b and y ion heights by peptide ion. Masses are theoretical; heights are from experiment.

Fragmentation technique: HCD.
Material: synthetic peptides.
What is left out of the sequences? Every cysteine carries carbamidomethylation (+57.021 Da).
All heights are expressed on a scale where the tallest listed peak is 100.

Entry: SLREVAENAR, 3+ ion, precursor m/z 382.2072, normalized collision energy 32
175.119 49 y1
179.116 2 b3(2+)
201.123 10 b2
243.637 6 b4(2+)
246.156 26 y2
293.171 2 b5(2+)
357.224 58 b3
360.199 93 y3
472.749 34 y8(2+)
486.267 72 b4
489.242 100 y4
529.291 17 y9(2+)
560.279 67 y5
585.336 55 b5
656.373 34 b6
659.347 4 y6
785.415 5 b7
788.390 3 y7

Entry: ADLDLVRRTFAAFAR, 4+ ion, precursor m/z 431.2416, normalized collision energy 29
175.119 1 y1
187.071 4 b2
393.224 1 y3
436.595 13 y11(3+)
474.937 12 y12(3+)
512.632 76 y13(3+)
550.974 100 y14(3+)

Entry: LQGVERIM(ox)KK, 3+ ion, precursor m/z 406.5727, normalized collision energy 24
147.113 2 y1
242.150 12 b2
410.739 1 y6(2+)
460.273 2 y7(2+)
488.784 100 y8(2+)
552.813 39 y9(2+)

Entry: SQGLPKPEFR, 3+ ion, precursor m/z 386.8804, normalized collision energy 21
216.098 20 b2
273.119 4 b3
274.645 7 y4(2+)
322.187 7 y2
338.692 2 y5(2+)
386.203 1 b4
387.219 54 y6(2+)
443.761 4 y7(2+)
472.272 100 y8(2+)
536.301 4 y9(2+)
548.283 29 y4
676.378 2 y5
773.430 8 y6

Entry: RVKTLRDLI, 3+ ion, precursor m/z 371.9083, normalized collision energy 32
132.102 12 y1
243.163 3 b4(2+)
245.186 1 y2
256.177 9 b2
377.756 7 b6(2+)
384.272 17 b3
435.269 100 b7(2+)
491.811 10 b8(2+)
516.314 12 y4
598.404 1 b5
629.398 17 y5
730.446 11 y6

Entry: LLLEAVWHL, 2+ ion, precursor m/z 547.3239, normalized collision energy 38
132.102 15 y1
227.175 69 b2
269.161 100 y2
455.240 43 y3
554.309 8 y4
625.346 20 y5
754.388 20 y6
867.472 25 y7

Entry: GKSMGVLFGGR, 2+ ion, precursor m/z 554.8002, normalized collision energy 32
175.119 3 y1
186.124 45 b2
232.140 1 y2
273.156 11 b3
289.162 8 y3
404.196 6 b4
436.230 16 y4
461.218 1 b5
526.289 6 y10(2+)
549.314 29 y5
560.286 5 b6
648.383 11 y6
673.370 2 b7
705.404 54 y7
836.445 35 y8
923.477 100 y9